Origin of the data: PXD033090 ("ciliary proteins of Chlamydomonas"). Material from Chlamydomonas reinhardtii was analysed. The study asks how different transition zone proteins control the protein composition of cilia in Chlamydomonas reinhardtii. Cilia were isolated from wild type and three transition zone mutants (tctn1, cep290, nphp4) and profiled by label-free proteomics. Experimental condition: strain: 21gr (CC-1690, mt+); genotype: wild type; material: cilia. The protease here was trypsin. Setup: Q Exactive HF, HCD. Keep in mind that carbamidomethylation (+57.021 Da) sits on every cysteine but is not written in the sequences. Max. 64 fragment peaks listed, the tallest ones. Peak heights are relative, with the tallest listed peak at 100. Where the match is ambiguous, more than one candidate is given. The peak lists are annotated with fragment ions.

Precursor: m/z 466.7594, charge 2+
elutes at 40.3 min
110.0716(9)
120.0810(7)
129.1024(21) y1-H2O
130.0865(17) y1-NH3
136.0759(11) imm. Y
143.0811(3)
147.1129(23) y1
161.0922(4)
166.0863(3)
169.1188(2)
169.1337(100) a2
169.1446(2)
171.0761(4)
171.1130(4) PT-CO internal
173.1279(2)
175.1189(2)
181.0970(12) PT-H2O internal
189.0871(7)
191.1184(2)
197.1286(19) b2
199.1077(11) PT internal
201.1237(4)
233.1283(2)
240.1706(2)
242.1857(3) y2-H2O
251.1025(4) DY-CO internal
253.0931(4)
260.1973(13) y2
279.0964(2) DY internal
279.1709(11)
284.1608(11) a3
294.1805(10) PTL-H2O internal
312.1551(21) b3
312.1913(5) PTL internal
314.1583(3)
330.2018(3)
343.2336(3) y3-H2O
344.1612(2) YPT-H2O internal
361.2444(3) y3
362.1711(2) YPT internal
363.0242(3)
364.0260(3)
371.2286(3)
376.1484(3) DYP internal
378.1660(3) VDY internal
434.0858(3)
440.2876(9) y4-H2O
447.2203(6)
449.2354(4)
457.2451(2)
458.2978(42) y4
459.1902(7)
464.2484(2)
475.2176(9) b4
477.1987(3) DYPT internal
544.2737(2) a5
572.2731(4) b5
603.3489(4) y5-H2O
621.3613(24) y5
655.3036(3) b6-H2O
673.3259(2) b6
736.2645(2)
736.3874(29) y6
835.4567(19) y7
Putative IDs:
- PVDYPTLK (high)
Modifications: none
Molecular formula: C44H69N9O13
Theoretical neutral mass: 931.5015 Da
Backbone bonds with an ion: 7 of 7
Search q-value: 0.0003
Precursor neutral mass: 931.504 Da
Residues whose order the peaks leave open: none